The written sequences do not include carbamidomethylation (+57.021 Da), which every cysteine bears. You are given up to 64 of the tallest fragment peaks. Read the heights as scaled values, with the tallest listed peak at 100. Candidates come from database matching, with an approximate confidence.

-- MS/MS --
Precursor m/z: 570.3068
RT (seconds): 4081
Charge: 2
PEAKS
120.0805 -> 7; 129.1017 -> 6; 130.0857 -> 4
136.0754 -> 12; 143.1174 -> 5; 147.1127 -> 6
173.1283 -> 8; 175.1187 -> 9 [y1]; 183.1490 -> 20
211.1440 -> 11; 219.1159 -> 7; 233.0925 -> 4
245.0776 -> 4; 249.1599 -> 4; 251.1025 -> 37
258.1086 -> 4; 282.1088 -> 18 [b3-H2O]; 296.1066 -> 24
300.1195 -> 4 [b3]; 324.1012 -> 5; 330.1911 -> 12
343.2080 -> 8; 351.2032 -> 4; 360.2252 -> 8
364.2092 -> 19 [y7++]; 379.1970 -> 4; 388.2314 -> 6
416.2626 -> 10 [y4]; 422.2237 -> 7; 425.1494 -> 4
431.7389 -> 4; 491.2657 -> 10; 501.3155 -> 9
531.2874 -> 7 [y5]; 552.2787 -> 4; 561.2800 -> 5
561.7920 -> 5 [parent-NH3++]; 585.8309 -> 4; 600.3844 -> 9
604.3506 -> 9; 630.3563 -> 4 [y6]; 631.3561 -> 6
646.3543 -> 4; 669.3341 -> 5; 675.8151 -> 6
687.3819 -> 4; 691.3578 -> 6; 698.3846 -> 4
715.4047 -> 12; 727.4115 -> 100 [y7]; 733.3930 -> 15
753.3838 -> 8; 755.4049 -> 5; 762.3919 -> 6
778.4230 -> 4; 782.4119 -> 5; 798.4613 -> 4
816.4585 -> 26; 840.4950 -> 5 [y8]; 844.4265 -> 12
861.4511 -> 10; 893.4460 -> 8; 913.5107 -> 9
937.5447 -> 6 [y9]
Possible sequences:
1) DSPLPVDAGIR: very strong
Precursor mass error: +0.7 ppm
Bond coverage: 7 of 10
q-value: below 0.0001
Source protein: Isoniazid-induced protein IniC (iniC, P9WJ95)
Position in protein: 293-303
Observed mass: 1138.599 Da
Order not fixed by the main ion series: D1-S2, A8-I10
Probably co-isolated: DYQELMNVK (2+), giving 147.1127 is y1, 360.2252 is y3, 491.2657 is y4, 604.3506 is y5, 733.3930 is y6, 861.4511 is y7

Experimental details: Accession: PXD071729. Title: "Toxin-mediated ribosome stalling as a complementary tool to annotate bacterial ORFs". The sample is from Mycobacterium tuberculosis H37Rv. The sample was digested using trypsin. Instrument | Orbitrap Eclipse.